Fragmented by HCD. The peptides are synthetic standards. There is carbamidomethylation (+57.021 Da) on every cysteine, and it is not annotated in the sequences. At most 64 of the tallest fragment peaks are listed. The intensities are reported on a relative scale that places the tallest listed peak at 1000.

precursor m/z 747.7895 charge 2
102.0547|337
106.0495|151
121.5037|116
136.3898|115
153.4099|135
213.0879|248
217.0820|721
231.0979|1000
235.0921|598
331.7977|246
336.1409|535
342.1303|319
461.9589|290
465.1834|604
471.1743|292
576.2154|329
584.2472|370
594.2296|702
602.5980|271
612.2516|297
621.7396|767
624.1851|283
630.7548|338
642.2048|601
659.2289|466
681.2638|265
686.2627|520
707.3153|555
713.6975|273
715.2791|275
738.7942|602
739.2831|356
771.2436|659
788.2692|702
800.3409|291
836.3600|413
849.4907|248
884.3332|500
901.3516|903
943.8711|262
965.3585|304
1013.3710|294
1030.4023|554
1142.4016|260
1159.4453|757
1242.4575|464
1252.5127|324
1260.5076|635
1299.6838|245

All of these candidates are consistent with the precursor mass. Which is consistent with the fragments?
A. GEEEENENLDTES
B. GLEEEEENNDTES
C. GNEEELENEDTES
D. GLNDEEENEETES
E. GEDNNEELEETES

E, sequence GEDNNEELEETES.

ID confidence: confident
Ions assigned:
immonium E: 102.0547
y(1): 106.0495
internal ET-H2O: 213.0879
y(2)-H2O: 217.0820
internal ET: 231.0979
y(2): 235.0921
y(3): 336.1409
y(4): 465.1834
y(5)-H2O: 576.2154
y(5): 594.2296
b(6)-NH3: 642.2048
b(6): 659.2289
y(6): 707.3153
parent-H2O^2+: 738.7942
parent-NH3^2+: 739.2831
b(7)-NH3: 771.2436
b(7): 788.2692
y(7): 836.3600
b(8)-NH3: 884.3332
b(8): 901.3516
b(9)-NH3: 1013.3710
b(9): 1030.4023
b(10)-NH3: 1142.4016
b(10): 1159.4453
b(11)-H2O: 1242.4575
b(11): 1260.5076